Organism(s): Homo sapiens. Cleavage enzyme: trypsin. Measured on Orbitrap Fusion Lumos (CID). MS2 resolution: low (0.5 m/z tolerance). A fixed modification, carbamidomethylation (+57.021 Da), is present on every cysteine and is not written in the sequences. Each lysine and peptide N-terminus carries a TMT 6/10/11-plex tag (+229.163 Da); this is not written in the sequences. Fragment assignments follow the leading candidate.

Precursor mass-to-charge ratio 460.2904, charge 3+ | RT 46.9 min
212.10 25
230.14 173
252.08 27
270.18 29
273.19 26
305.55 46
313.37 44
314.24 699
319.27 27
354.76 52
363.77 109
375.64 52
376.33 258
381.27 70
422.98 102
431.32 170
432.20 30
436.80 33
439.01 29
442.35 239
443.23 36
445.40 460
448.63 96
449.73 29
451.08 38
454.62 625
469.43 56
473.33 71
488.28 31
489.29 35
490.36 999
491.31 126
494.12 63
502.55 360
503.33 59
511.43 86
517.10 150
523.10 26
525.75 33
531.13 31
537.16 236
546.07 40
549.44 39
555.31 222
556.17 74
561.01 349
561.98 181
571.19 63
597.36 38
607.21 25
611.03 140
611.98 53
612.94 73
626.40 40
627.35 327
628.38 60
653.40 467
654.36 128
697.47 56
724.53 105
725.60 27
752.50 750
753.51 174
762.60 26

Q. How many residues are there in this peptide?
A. Number of residues: 8.

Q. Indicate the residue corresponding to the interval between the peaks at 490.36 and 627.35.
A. The residue matching the gap of 136.99 is histidine (H), residue mass 137.06.

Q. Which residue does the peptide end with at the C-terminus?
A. Lysine (K).

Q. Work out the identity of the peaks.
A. 376.33 y1 | 490.36 y2 | 627.35 y3 | 314.24 y3++ | 363.77 y4++ | 469.43 y6++ | 442.35 b2 | 653.40 b4 | 752.50 b5 | 445.40 b6++ | 502.55 b7++ | 473.33 y2-NH3 | 511.43 a3 | 454.62 parent-H2O+++ | 443.23 b2 isotope | 491.31 y2 isotope | 628.38 y3 isotope | 654.36 b4 isotope | 753.51 b5 isotope

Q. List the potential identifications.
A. {"VIPNVHNK": "confident"}